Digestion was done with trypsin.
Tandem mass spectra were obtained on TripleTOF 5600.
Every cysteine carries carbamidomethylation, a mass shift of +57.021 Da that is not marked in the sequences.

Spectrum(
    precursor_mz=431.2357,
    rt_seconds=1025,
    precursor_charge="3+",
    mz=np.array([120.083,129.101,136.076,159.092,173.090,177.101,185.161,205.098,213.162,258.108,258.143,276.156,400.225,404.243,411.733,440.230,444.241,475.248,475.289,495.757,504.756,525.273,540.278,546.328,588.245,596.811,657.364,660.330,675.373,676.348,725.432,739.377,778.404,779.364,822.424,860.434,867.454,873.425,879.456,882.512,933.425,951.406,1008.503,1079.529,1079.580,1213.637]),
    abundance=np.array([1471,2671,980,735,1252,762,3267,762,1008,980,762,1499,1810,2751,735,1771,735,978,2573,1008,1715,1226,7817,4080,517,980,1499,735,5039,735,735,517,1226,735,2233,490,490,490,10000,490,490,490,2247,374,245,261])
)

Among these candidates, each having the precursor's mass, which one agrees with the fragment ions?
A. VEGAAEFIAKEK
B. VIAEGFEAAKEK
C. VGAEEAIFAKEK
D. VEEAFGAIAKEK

B (VIAEGFEAAKEK).

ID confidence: very strong, 99%
Explained peaks: y2 +EK = 276.156, y3 +K = 404.243, y4 +A = 475.289, y5 +A = 546.328, y6 +E = 675.373, y7 +F = 822.424, y8 +G = 879.456, y8 2+ = 440.230, y9 +E = 1008.503, y9 2+ = 504.756, y10 +A = 1079.529, y10 2+ = 540.278, y11 2+ +I = 596.811, b2 +VI = 213.162, y1-H2O = 129.101, y2-H2O = 258.143, y6-H2O = 657.364, y9-H2O 2+ = 495.757, int(GF) = 205.098, int(AEG) = 258.108, imm. F = 120.083